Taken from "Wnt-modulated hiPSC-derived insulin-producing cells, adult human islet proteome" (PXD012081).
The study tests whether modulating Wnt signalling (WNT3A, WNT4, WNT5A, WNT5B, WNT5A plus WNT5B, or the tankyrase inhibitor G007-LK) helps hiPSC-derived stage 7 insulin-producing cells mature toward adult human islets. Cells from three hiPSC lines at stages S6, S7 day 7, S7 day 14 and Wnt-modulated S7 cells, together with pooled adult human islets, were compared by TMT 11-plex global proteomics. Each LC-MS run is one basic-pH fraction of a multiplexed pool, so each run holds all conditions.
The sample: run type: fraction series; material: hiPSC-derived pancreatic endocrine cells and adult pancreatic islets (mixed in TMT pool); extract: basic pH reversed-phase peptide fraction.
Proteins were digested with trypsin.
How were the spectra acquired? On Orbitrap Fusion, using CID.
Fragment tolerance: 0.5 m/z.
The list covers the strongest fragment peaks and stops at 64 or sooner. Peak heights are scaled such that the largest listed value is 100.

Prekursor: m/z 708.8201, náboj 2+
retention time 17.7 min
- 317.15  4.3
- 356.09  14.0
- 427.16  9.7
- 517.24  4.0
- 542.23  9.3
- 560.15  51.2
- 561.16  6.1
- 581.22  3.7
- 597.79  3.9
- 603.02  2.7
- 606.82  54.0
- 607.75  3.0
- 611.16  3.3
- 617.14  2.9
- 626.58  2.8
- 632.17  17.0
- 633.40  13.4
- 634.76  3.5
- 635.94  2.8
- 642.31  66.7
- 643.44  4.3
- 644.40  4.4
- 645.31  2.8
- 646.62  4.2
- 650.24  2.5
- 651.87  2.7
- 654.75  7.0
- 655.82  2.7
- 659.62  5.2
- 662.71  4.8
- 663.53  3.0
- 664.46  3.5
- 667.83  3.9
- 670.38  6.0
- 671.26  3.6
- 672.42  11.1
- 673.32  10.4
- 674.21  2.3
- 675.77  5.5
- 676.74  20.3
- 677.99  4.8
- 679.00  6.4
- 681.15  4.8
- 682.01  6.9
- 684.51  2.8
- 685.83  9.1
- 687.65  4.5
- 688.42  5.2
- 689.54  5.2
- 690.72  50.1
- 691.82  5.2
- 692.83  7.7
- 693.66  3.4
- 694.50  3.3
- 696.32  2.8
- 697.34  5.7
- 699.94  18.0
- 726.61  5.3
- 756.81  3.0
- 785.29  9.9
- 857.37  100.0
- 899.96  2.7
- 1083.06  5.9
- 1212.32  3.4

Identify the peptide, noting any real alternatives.
(+229.16)-EASDPQPEEAD
How sure: 0.99

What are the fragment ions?
b3	517.24
y5-H2O	542.23
y5	560.15
y5 isotope	561.16
b4	632.17
precursor-H2O++	699.94
y7	785.29
b6	857.37

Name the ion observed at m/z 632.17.
m/z 632.17, ion b4, the first 4 residues (EASD), charge 1+.

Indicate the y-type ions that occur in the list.
y5 and y7.